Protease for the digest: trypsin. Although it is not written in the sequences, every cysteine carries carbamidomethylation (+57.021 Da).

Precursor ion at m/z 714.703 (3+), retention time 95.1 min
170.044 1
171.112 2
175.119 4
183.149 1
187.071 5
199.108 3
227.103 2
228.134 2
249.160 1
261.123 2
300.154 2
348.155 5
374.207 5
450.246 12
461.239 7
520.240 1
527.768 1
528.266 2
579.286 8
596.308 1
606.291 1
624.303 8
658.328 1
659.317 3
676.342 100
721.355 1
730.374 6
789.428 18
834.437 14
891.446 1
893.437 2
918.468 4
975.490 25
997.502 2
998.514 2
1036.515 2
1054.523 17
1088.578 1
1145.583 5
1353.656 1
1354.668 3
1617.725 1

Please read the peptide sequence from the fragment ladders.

Taking the precursor at m/z 714.703 with its charge of 3+, we get a neutral mass of 2141.087 Da.

y series, C-terminal residue first, counted from water plus a proton (19.018):
y1 175.119: +156.101 = R
y 450.246: +275.127 = possibly F + Q, or K + M(+15.99)
y 579.286: +129.040 = a mass that would fit E
y 676.342: +97.056 = P
y 789.428: +113.086 = L/I
y 918.468: +129.040 = E
y 975.490: +57.022 = G
y 1088.578: +113.088 = L/I
What remains between the final y ion and the whole peptide (MH+)? 1053.52 = an unread stretch

From a start of one proton (1.007), the b ions read from the N-terminal end:
b 348.155: +347.148 = an unread stretch
b 461.239: +113.084 = L/I
b 624.303: +163.064 = Y
b 721.355: +97.052 = P
b 834.437: +113.082 = L/I
b 997.502: +163.065 = Y
b 1054.523: +57.021 = G

So far the sequence reads <347.148>LYPLYGLGELP<129.040><275.127>R, with masses in place of the unread parts. L = Leu or Ile.

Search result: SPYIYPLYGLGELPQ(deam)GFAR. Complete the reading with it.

SPY weighs 347.148, for the gap of 347.148.
Q(deam) weighs 129.043, for the gap of 129.040.
GFA weighs 275.127, for the gap of 275.127.
Whole peptide: calculated 2141.083 Da, measured 2141.087.

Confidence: 99%
Ions assigned: GL internal = 171.112 | y1 = 175.119 | GE internal = 187.071 | PQ(deam)-CO internal = 199.108 | PQ(deam) internal = 227.103 | GLG internal = 228.134 | PY internal = 261.123 | LGE internal = 300.154 | b3 = 348.155 | PYI internal = 374.207 | y4 = 450.246 | b4 = 461.239 | y5 = 579.286 | a5 = 596.308 | b5-H2O = 606.291 | b5 = 624.303 | y6-NH3 = 659.317 | y6 = 676.342 | b6 = 721.355 | y7 = 789.428 | b7 = 834.437 | y8 = 918.468 | y9 = 975.490 | b8 = 997.502 | b8 M+1 = 998.514 | b9-H2O = 1036.515 | b9 = 1054.523 | y10 = 1088.578